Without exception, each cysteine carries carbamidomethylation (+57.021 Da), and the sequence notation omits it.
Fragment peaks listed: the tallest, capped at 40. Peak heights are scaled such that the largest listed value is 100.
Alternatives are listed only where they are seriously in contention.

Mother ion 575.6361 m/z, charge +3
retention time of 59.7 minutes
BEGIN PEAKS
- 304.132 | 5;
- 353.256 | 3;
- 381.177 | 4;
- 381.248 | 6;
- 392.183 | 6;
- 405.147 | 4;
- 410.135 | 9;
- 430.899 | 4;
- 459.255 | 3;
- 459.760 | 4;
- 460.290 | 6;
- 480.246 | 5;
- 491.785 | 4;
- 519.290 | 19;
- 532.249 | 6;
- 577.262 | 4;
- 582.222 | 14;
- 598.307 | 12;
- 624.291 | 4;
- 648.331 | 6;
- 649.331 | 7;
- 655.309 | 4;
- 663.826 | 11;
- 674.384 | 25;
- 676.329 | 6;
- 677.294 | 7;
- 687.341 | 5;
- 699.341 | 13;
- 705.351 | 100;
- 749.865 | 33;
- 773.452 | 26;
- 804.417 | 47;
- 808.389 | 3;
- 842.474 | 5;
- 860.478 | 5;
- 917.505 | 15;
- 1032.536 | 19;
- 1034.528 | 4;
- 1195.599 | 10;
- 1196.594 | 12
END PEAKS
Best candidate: LLTAMYDLVGETDRK
Posterior probability: 99%
PTMs: none
Calculated mass: 1723.8815 Da
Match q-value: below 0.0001
Precursor neutral mass: 1723.886 Da
Order taken from the database: T12-K15
Peak assignments: {"705.351": "y6", "804.417": "y7", "749.865": "y13 2+", "519.290": "y4", "1032.536": "y9", "917.505": "y8", "699.341": "y12 2+", "598.307": "y10 2+", "1196.594": "y10 13C", "663.826": "y11 2+", "1195.599": "y10", "410.135": "internal MYD", "381.248": "b4-H2O", "392.183": "internal YDL", "648.331": "y5", "304.132": "internal TAM", "687.341": "y6-H2O", "655.309": "y11-NH3 2+", "459.255": "y8 2+", "808.389": "b7"}

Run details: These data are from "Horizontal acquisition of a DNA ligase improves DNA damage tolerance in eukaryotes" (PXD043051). The sample was sourced from Adineta vaga. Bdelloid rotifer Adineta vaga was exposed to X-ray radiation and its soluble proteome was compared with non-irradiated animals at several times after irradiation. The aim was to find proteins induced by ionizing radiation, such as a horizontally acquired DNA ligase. Soluble protein extraction by Dounce lysis, dialysis, FASP tryptic digestion, nanoUHPLC (C18 25 cm) on timsTOF Pro (Bruker) nanoLC-MS/MS. Sample details: material: whole animal soluble protein extract. Digestion protease: trypsin. MS used: timsTOF Pro.